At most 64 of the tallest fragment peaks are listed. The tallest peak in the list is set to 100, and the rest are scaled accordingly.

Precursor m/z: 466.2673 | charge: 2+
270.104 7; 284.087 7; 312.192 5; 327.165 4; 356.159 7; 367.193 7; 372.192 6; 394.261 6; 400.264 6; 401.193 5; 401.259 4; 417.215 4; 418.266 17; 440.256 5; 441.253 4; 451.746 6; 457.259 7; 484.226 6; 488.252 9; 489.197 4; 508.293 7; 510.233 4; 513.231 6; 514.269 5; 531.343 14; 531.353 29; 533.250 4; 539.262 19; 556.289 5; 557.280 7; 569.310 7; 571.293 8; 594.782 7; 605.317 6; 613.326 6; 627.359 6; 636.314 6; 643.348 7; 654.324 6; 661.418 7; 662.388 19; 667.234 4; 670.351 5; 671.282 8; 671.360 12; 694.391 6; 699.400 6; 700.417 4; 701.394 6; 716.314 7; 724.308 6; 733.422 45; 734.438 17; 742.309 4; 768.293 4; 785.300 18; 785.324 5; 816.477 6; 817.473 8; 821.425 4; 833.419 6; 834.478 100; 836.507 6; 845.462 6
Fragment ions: 401.193 (b4); 417.215 (TAML internal); 418.266 (y4); 457.259 (prec-H2O^2+); 514.269 (b5); 531.353 (y5); 571.293 (b6); 654.324 (b7-H2O); 662.388 (y6); 733.422 (y7); 816.477 (y8-H2O); 834.478 (y8)
Sequence: PTAMLGTIK
Assignment confidence: 99%
PTMs: none; Theoretical neutral mass: 930.5208 Da; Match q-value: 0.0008; Species: Flavobacterium johnsoniae

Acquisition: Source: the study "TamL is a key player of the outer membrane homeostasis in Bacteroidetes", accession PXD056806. Sample origin: Flavobacterium johnsoniae. Sample details: medium: CYE medium. Cleavage enzyme: trypsin. For these measurements the instrument was timsTOF Pro.